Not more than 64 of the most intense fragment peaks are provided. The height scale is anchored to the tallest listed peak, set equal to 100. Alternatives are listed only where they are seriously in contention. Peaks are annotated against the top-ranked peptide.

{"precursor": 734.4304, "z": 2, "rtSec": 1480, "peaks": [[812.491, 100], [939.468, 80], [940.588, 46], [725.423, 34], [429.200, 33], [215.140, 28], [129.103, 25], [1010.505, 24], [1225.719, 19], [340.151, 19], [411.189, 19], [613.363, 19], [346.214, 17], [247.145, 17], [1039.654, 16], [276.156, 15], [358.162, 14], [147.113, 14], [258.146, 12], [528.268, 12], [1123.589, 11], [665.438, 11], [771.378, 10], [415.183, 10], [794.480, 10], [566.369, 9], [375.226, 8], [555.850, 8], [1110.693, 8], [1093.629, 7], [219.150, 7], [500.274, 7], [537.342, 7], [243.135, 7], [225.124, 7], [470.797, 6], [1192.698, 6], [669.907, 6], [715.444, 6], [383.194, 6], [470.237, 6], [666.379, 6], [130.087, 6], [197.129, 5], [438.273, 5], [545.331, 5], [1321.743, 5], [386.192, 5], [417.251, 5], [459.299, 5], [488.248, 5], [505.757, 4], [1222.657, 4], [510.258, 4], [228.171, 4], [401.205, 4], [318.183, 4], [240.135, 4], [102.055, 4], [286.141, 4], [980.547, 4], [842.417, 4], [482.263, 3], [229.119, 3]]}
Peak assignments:
102.055  a1
129.103  y1-H2O
130.087  y1-NH3
147.113  y1
215.140  a2
225.124  b2-H2O
228.171  VK internal
229.119  ID internal
243.135  b2
258.146  y2-H2O
276.156  y2
286.141  DAV internal
340.151  b3-H2O
358.162  b3
375.226  y3
401.205  a4
411.189  b4-H2O
429.200  b4
438.273  PGLGL internal
470.797  y9^2+
482.263  b10-NH3^2+
500.274  a5
510.258  b5-H2O
528.268  b5
537.342  PGLGLV internal
545.331  y5
555.850  y11^2+
613.363  y12^2+
669.907  y13^2+
715.444  y7
725.423  prec-H2O^2+
794.480  y8-H2O
812.491  y8
940.588  y9
980.547  b10
1039.654  y10
1093.629  b11
1110.693  y11
1192.698  b12
1225.719  y12
1321.743  b13
Peptide: EIDAVKPGLGLVEK, 0.99
Mods: none
Calculated mass: 1466.8344 Da
Precursor mass error: +8.0 ppm
Bond coverage: 12 of 13
Order not fixed by the main ion series: G8-L9
Likely also present: FVVIAPAPADQQGR/2 at m/z 734.90, with b2 247.145, b3 346.214, b4 459.299, y7 771.378, y8 842.417, y9 939.468, y10 1010.505, y11 1123.589, y12 1222.657

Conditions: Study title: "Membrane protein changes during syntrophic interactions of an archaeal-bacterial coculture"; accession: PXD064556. Organisms in this study: Nitratidesulfovibrio vulgaris str. Hildenborough and Methanococcus maripaludis S2. The sample: material: whole cells; medium: CCMA medium, anaerobic, 37 °C; time: stationary phase. Proteins were proteolysed with trypsin. Acquisition details: instrument Orbitrap Exploris 480, fragmentation HCD.